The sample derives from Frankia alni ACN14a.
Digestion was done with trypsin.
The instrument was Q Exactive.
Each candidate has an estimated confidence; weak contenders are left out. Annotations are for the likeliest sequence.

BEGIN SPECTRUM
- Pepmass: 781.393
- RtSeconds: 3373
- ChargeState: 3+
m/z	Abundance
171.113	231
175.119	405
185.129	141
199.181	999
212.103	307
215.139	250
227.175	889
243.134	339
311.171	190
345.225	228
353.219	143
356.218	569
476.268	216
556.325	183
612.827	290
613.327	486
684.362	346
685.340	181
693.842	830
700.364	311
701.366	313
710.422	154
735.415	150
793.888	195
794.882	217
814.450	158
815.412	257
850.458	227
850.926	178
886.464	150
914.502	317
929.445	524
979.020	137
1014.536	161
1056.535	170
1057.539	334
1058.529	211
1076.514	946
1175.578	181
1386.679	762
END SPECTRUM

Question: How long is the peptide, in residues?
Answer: Number of residues: 21.

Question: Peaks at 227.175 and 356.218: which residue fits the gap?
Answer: With a residue mass of 129.043, glutamate (E) matches the gap of 129.043.

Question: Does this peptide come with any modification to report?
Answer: No, none to report.

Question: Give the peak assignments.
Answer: 175.119 is y1 +R | 345.225 is y3 +GL | 476.268 is y4 +M | 613.327 is y5 +H | 684.362 is y6 +A | 929.445 is y8 +NM | 1076.514 is y9 +F | 1175.578 is y10 +V | 1386.679 is y12 +PN | 693.842 is y12^2 | 227.175 is b2 +IL | 356.218 is b3 +E | 199.181 is a2 | 171.113 is internal-LG | 212.103 is internal-PN | 215.139 is internal-LE-CO | 243.134 is internal-LE | 311.171 is internal-PNV

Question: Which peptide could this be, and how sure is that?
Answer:
1. ILELGVESDPNVFNMAHMGLR: near certain, 99%